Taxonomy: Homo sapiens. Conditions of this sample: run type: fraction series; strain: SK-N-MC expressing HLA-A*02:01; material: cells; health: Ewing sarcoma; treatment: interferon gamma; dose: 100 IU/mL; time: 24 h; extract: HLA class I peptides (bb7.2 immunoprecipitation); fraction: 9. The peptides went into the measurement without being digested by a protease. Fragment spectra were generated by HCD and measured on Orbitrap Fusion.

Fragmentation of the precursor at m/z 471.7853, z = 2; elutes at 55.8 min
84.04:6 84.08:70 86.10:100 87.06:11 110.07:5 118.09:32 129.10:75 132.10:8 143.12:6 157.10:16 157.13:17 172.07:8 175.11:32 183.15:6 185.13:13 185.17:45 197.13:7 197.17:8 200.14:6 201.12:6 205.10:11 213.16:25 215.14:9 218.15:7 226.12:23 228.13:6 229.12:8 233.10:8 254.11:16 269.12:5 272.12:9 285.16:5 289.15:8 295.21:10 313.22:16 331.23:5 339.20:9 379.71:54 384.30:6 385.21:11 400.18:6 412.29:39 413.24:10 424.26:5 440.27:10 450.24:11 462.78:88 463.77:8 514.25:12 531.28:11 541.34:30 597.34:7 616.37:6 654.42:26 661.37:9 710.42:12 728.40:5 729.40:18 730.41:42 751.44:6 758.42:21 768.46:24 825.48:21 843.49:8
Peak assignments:
y1+ +V	118.09
y2+ +G	175.11
y3+ +N	289.15
y5+ +EL	531.28
b2+ +KA	200.14
b3+ +L	313.22
b4+ +V	412.29
b5+ +E	541.34
b6+ +L	654.42
b7+ +N	768.46
b8+ +G	825.48
b8++	413.24
y2-H2O+	157.10
y3-NH3+	272.12
y4-NH3+	385.21
y5-NH3+	514.25
b3-H2O+	295.21
b7-NH3+	751.44
a4+	384.30
prec-H2O++	462.78
int(AL-CO)	157.13
int(NG)	172.07
int(AL)	185.13
int(LV-CO)	185.17
int(VE-CO)	201.12
int(LV)	213.16
int(LN)	228.13
int(VE)	229.12
int(LNG)	285.16
Imm-E-H2O	84.04
Imm-K-NH3	84.08
Imm-L/I	86.10
Imm-N	87.06
Interpretation: KALVELNGV
ID confidence: 0.99
Formula: C42H75N11O13; Error: +1.6 ppm; Explained intensity: 63%; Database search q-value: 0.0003; Protein: General transcription factor II-I repeat domain-containing protein 1 (GTF2IRD1, Q9UHL9); Location: 212-220; Species: Homo sapiens; Observed mass: 941.556 Da; Order not fixed by the main ion series: K1-A2